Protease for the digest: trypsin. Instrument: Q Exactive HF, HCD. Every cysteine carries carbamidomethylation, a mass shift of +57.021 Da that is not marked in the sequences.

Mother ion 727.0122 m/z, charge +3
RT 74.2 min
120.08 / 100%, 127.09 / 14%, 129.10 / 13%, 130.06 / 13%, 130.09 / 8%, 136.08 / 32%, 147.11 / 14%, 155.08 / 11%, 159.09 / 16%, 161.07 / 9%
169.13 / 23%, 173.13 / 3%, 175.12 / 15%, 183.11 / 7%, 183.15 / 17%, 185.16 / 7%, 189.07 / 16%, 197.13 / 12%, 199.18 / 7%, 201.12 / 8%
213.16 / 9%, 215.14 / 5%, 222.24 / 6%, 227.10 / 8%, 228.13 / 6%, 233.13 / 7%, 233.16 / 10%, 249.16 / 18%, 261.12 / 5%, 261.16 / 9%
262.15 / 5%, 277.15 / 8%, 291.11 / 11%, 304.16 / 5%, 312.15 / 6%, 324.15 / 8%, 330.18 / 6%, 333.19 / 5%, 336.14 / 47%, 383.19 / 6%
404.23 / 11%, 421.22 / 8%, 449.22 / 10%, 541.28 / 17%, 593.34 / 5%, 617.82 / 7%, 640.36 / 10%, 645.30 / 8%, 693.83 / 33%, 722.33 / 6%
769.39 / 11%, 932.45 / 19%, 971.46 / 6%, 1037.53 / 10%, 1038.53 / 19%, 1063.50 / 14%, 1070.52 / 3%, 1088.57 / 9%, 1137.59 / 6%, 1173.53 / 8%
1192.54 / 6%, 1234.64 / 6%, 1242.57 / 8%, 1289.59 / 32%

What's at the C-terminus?
R, arginine.

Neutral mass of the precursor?
By the relation M = (m/z − 1.00728) × 3, M is 2178.015 Da.

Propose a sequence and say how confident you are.
1. GMFLISSGPPEMYEVHAASR	near certain

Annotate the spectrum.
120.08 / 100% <immonium F>, 127.09 / 14% <int(GP-CO)>, 129.10 / 13% <unknown>, 130.06 / 13% <unknown>, 130.09 / 8% <unknown>, 136.08 / 32% <immonium Y>, 147.11 / 14% <unknown>, 155.08 / 11% <int(GP)>, 159.09 / 16% <unknown>, 161.07 / 9% <a2>
169.13 / 23% <unknown>, 173.13 / 3% <int(IS-CO)>, 175.12 / 15% <y1>, 183.11 / 7% <int(IS-H2O)>, 183.15 / 17% <unknown>, 185.16 / 7% <unknown>, 189.07 / 16% <b2>, 197.13 / 12% <unknown>, 199.18 / 7% <unknown>, 201.12 / 8% <int(IS)>
213.16 / 9% <unknown>, 215.14 / 5% <unknown>, 222.24 / 6% <unknown>, 227.10 / 8% <int(PE)>, 228.13 / 6% <unknown>, 233.13 / 7% <unknown>, 233.16 / 10% <int(FL-CO)>, 249.16 / 18% <unknown>, 261.12 / 5% <unknown>, 261.16 / 9% <int(FL)>
262.15 / 5% <y2>, 277.15 / 8% <unknown>, 291.11 / 11% <unknown>, 304.16 / 5% <unknown>, 312.15 / 6% <unknown>, 324.15 / 8% <int(PPE)>, 330.18 / 6% <unknown>, 333.19 / 5% <y3>, 336.14 / 47% <b3>, 383.19 / 6% <unknown>
404.23 / 11% <y4>, 421.22 / 8% <unknown>, 449.22 / 10% <b4>, 541.28 / 17% <y5>, 593.34 / 5% <unknown>, 617.82 / 7% <unknown>, 640.36 / 10% <unknown>, 645.30 / 8% <y11++>, 693.83 / 33% <y12++>, 722.33 / 6% <y13++>
769.39 / 11% <y7>, 932.45 / 19% <y8>, 971.46 / 6% <unknown>, 1037.53 / 10% <unknown>, 1038.53 / 19% <unknown>, 1063.50 / 14% <y9>, 1070.52 / 3% <unknown>, 1088.57 / 9% <unknown>, 1137.59 / 6% <unknown>, 1173.53 / 8% <unknown>
1192.54 / 6% <y10>, 1234.64 / 6% <unknown>, 1242.57 / 8% <unknown>, 1289.59 / 32% <y11>

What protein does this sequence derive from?
Rho guanine nucleotide exchange factor 2 (Arhgef2, Q60875), residues 538 to 557.

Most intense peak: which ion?
m/z 120.08 is due to immonium F, that is, the immonium ion of phenylalanine.